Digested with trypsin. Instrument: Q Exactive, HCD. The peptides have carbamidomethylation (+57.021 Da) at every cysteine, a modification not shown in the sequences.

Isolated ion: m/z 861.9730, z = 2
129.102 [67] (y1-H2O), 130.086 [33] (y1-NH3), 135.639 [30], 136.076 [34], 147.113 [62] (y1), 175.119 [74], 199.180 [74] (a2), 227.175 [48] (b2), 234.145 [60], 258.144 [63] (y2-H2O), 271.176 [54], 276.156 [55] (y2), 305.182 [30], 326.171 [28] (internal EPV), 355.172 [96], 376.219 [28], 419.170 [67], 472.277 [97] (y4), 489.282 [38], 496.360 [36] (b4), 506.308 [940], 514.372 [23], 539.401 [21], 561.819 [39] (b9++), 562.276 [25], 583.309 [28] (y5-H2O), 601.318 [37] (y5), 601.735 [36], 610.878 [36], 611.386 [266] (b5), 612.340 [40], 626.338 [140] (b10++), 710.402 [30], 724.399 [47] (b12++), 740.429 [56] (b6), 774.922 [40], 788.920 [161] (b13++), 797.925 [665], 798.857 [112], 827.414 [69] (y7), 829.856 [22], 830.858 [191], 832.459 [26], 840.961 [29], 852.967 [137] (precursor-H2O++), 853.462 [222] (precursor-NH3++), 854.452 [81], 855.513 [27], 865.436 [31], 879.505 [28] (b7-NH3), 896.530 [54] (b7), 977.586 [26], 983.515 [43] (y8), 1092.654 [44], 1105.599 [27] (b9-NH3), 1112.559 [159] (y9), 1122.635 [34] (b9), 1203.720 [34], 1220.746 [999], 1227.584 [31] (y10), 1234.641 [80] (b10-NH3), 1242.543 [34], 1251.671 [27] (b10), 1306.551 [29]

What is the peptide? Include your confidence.
IILRDERPEEPVEK [99%]

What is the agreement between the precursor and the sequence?
Using the theoretical m/z of 861.9729, one obtains an error of +0.1 ppm.

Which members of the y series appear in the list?
y1, y2, y4, y5, y7, y8, y9 and y10.

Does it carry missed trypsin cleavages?
1 found, after R4.